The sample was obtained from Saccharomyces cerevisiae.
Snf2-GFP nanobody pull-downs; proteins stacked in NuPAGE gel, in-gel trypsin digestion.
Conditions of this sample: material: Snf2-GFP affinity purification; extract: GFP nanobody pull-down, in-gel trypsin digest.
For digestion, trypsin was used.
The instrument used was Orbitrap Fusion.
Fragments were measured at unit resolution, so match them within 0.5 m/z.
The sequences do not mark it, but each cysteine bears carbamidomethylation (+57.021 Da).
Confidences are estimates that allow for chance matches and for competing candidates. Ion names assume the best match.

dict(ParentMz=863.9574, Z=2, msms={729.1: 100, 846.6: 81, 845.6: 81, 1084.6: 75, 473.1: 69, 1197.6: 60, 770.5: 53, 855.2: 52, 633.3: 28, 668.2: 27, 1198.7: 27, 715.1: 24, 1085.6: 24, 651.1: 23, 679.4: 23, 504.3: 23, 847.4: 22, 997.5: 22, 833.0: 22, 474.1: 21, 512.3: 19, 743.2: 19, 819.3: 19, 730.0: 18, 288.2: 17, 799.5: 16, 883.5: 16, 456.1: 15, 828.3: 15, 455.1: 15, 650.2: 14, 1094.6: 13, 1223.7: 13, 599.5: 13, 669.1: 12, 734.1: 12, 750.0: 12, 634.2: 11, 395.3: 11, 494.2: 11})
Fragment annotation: {"504.3": "y4", "633.3": "y5", "770.5": "y6", "883.5": "y7", "997.5": "y8", "1084.6": "y9", "1197.6": "y10", "599.5": "y10^2+", "743.2": "y13^2+", "799.5": "y14^2+", "1094.6": "b10", "1223.7": "b11", "512.3": "b5-H2O", "855.2": "prec-H2O^2+", "634.2": "y5 isotope", "1085.6": "y9 isotope", "1198.7": "y10 isotope"}
Sequence: EITSVLSNLHESNKR (confidence 0.99)
Chemical formula: C72H123N23O26
Error: -0.4 ppm
Backbone bonds with an ion: 9 of 14
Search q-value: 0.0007
Source protein: Transcription regulatory protein SNF12 (SNF12, P53628)
Residues: 486-500
Precursor neutral mass: 1725.900 Da